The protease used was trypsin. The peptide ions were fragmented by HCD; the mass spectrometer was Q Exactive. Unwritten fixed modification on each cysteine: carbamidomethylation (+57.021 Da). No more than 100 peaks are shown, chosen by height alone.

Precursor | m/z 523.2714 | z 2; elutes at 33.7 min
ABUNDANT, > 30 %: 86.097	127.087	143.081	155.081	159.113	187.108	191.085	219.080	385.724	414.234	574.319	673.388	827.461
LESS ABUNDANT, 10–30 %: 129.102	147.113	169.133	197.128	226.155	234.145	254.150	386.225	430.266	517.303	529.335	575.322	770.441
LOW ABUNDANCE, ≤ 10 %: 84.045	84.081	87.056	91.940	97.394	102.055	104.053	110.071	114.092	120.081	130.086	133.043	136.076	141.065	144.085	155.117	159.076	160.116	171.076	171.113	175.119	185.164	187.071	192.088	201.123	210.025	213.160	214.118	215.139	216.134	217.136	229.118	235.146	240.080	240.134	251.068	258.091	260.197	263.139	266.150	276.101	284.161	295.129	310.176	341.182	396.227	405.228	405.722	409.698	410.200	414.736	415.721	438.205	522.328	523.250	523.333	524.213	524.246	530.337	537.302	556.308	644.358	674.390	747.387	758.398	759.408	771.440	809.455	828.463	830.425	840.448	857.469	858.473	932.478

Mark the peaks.
ion	m/z
y1	147.113
y2	234.145
y4	430.266
y5	517.303
y6	574.319
y7	673.388
y8	770.441
y8++	385.724
y9	827.461
y9++	414.234
b2	219.080
b3	276.101
y1-H2O	129.102
y1-NH3	130.086
y2-H2O	216.134
y6-H2O	556.308
y9-H2O	809.455
y9-H2O++	405.228
y9-NH3++	405.722
b3-H2O	258.091
a2	191.085
int. GP-CO	127.087
int. GP	155.081
int. VS-CO	159.113
int. PV-CO	169.133
int. VS	187.108
int. PV	197.128
int. GPV	254.150
int. SPV-H2O	266.150
int. SPV	284.161
int. PVGS	341.182
int. PVGSPV	537.302
K-NH3 immonium	84.081
M immonium	104.053
int. VS-CO isotope	160.116
a2 isotope	192.088
y2 isotope	235.146
y8++ isotope	386.225
y9++ isotope	414.736
y6 isotope	575.322
y7 isotope	674.390
y8 isotope	771.440
y9 isotope	828.463

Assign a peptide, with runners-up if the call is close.
SMGPVGSPVSK [confident]

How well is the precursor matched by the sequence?
Calculated m/z 523.2710 implies an error of +0.8 ppm.

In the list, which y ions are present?
y1, y2, y4, y5, y6, y7, y8 and y9.

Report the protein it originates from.
phosphoenolpyruvate carboxykinase (GTP) (PLOB_00004380, A0ABN8QEI3), residues 173 to 183 (other genes whose proteins hold it: 1).

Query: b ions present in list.
b2 and b3.